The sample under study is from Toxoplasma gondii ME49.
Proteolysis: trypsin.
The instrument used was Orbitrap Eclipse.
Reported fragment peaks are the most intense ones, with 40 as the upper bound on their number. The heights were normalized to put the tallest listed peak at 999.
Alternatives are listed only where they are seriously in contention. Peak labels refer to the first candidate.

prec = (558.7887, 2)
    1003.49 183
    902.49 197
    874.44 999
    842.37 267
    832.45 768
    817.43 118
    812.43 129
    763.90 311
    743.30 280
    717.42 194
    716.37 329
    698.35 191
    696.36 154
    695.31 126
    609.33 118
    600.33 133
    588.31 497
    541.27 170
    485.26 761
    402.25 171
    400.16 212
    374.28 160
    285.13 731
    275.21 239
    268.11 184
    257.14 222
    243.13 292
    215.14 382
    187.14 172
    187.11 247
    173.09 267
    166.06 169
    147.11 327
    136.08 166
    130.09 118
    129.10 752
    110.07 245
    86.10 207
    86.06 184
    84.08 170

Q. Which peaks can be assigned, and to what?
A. 86.10 -> L/I immonium, 215.14 -> a2, 243.13 -> b2, 257.14 -> y5-18^2, 402.25 -> y4, 588.31 -> y6, 698.35 -> y7-18, 716.37 -> y7, 817.43 -> y8, 874.44 -> y9, 1003.49 -> y10

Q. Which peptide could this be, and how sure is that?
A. LEGTQGEVAGR
Certainty: high, 99%
Alternatives: none in contention

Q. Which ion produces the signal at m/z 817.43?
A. The signal at m/z 817.43 corresponds to y8, namely the last 8 residues (TQGEVAGR), charge 1+.

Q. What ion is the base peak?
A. The identity of the m/z 874.44 peak is y9: the last 9 residues (GTQGEVAGR), charge 1+.